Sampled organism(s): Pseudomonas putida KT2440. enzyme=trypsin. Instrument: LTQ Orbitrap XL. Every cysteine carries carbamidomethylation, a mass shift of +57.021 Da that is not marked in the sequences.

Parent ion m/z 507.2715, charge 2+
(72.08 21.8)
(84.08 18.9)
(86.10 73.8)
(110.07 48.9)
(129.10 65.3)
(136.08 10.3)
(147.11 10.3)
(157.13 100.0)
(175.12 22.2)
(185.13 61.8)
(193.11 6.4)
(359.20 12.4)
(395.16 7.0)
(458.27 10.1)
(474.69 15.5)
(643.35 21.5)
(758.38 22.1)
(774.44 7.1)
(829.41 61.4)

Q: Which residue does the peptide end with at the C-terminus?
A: R = arginine.

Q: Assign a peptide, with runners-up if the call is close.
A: ALADGQVSPR, probability 0.99

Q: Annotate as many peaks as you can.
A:
157.13: a2
86.10: immonium L/I
185.13: b2
829.41: y8
175.12: y1
758.38: y7
72.08: immonium V
643.35: y6
359.20: y3
458.27: y4